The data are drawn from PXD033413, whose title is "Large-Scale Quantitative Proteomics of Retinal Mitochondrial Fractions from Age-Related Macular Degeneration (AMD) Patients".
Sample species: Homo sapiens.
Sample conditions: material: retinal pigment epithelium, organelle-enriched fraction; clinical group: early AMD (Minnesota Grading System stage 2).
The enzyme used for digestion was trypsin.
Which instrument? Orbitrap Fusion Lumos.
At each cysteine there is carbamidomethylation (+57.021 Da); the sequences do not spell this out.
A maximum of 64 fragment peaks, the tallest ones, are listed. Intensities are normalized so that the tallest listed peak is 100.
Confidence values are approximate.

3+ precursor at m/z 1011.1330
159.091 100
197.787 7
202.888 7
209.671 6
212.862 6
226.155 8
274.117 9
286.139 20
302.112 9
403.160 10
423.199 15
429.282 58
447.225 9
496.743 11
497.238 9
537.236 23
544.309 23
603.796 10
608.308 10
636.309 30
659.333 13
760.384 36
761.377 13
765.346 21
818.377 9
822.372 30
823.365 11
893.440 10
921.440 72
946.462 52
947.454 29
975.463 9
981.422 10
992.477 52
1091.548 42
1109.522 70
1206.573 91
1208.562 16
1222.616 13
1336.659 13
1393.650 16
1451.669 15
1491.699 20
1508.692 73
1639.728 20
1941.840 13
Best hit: DGIHNVEGVAVDWMGDNLYWTDDGPKK (near certain, 99%)
Modifications: none; Elemental formula: C134H195N35O44S; Mass error: -1.5 ppm; Intensity explained: 83%; Bond coverage: 21 of 26; Protein match: Prolow-density lipoprotein receptor-related protein 1 (LRP1, Q07954); Protein positions: 599-625; Species: Homo sapiens; Observed mass: 3030.377 Da; Order not shown by the fragments: D1-I3, G24-K27
Annotated peaks: 159.091 = imm. W, 226.155 = PK internal, 274.117 = DW-CO internal, 286.139 = b(3), 302.112 = DW internal, 403.160 = WTD internal, 423.199 = b(4), 429.282 = y(4), 496.743 = b(10)^2, 537.236 = b(5), 544.309 = y(5), 603.796 = b(12)^2, 636.309 = b(6), 659.333 = y(6), 760.384 = y(7), 765.346 = b(7), 822.372 = b(8), 893.440 = a(9), 921.440 = b(9), 946.462 = y(8), 975.463 = b(10)-NH3, 992.477 = b(10), 1091.548 = b(11), 1109.522 = y(9), 1206.573 = b(12), 1222.616 = y(10), 1336.659 = y(11), 1451.669 = y(12), 1508.692 = y(13), 1639.728 = y(14)